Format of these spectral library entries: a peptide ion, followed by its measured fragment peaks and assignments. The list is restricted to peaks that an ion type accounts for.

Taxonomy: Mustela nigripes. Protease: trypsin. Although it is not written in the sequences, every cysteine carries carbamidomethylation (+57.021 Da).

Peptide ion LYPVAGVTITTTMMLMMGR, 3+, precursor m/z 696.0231
175.119 37 y(1)
197.129 58 int PV
232.139 43 y(2)
245.129 23 int ML
249.159 93 a(2)
277.153 24 b(2)
363.180 30 y(3)
424.256 39 int PVAGV
494.222 85 y(4)
525.304 33 int PVAGVT
607.310 91 y(5)
738.339 100 y(6)
869.393 65 y(7)
970.433 30 y(8)
1071.479 33 y(9)
1172.531 33 y(10)
1386.650 31 y(12)
Conf.: near certain, 99%

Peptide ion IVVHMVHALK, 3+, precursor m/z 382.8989
185.165 77 a(2)
213.160 16 b(2)
260.198 26 y(2)
308.171 16 int VHA
322.188 14 int HAL
331.235 22 y(3)
336.203 16 int VVH
368.174 47 int VHM
418.233 100 y(7)^2+
439.212 23 int MVHA
467.769 18 y(8)^2+
468.288 30 y(4)
698.401 73 y(6)
835.455 26 y(7)
Conf.: near certain, 99%

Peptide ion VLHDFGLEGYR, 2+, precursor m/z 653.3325
175.119 17 y(1)
185.165 18 a(2)
223.156 6 int LH-CO
251.151 14 int LH
253.093 45 int HD
350.220 21 b(3)
366.178 8 int LHD
395.206 18 y(3)
524.247 8 y(4)
538.257 11 y(9)-H2O^2+
547.256 72 y(9)^2+
637.330 6 y(5)
694.354 30 y(6)
841.421 71 y(7)
939.435 7 y(8)-NH3
956.445 100 y(8)
1093.500 24 y(9)
Conf.: near certain, 99%

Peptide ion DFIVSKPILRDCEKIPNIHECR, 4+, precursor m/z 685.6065
212.103 13 int PN
216.135 30 int SK
235.108 77 a(2)
263.103 76 b(2)
335.151 14 y(2)
376.188 30 b(3)
463.219 47 y(7)^2+
464.194 15 y(3)
601.250 29 y(4)
714.330 13 y(5)
755.723 13 y(18)^3+
756.062 23 y(18)^3+ 13C
788.751 17 y(19)^3+
826.441 9 y(20)^3+
828.390 12 y(6)
920.451 13 y(14)^2+
925.431 100 y(7)
1025.527 59 y(16)^2+
Conf.: near certain, 99%